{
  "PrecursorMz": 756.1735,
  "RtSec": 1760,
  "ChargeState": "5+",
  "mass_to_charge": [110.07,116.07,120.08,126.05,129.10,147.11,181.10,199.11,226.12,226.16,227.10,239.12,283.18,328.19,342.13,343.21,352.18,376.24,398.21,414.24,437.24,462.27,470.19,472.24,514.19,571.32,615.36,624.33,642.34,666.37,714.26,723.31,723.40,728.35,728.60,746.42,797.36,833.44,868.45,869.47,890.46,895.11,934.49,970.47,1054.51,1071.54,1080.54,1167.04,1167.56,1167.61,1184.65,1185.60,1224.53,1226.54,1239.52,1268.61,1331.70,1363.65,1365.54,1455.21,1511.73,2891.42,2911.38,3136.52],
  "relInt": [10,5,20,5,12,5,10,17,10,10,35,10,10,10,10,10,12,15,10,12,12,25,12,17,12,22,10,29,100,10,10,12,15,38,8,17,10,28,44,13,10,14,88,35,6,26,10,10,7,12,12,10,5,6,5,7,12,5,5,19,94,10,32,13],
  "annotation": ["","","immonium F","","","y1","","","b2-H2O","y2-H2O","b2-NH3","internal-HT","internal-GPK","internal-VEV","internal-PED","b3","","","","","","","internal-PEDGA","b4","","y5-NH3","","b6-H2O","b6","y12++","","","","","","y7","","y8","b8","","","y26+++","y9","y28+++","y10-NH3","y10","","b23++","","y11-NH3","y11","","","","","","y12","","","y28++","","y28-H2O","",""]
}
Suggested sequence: DKVEVAPEPEDGAGPKPDEGDEALFLHTSGTTSRPK
Probability: 0.90
Modified residues: none
Calculated monoisotopic mass: 3775.8177 Da
Intensity explained: 57%
Bonds covered: 13 of 35
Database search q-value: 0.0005
Neutral mass: 3775.831 Da
Residues the ladder does not order: D1-V3, V5-A6, P7-E8, P9-E10, D11-A23, G30-P35

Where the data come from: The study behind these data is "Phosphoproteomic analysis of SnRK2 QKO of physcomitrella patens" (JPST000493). Experimental condition: organism: Physcomitrella patens. The protein sample was treated with trypsin for digestion. Data were collected on TripleTOF 5600.